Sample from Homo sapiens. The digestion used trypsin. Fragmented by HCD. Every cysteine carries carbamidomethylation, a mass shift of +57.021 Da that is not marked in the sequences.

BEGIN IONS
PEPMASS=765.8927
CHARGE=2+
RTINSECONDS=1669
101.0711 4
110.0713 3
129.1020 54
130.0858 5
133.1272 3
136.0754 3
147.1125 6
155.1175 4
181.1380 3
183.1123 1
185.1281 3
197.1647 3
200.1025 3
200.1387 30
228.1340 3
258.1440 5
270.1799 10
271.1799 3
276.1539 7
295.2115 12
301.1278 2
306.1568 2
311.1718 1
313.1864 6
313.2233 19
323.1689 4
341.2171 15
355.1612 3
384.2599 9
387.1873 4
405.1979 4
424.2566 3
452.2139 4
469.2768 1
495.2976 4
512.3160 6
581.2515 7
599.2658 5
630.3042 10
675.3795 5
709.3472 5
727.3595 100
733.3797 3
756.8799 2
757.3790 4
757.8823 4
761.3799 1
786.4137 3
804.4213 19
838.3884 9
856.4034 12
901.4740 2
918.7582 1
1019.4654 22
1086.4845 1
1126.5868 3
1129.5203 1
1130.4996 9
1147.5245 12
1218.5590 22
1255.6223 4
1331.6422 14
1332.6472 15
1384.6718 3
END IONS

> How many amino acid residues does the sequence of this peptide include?
13 residues in total.

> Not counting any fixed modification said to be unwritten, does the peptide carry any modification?
The answer is no.

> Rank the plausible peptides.
1) AKLAQYEPPQEEK, probability 0.99

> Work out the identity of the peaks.
immonium Q (101.07), y1-H2O (129.10), y1-NH3 (130.09), immonium Y (136.08), y1 (147.11), b2-NH3 (183.11), internal-LA (185.13), internal-AQ (200.10), b2 (200.14), y2-H2O (258.14), y2 (276.15), b3-H2O (295.21), internal-LAQ (313.19), b3 (313.22), internal-PPQ (323.17), internal-PQE (355.16), b4 (384.26), y3-H2O (387.19), y3 (405.20), internal-EPPQ (452.21), b5 (512.32), internal-PPQEE (581.25), y5 (630.30), b6 (675.38), y6-H2O (709.35), y6 (727.36), precursor-H2O++ (756.88), precursor-NH3++ (757.38), precursor-NH3++ isotope (757.88), b7-H2O (786.41), b7 (804.42), y7-H2O (838.39), y7 (856.40), b8 (901.47), y8 (1019.47), b10 (1126.59), y9-H2O (1129.52), y9-NH3 (1130.50), y9 (1147.52), y10 (1218.56), b11 (1255.62), y11 (1331.64), y11 isotope (1332.65), b12 (1384.67)

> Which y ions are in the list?
y1, y2, y3, y5, y6, y7, y8, y9, y10 and y11.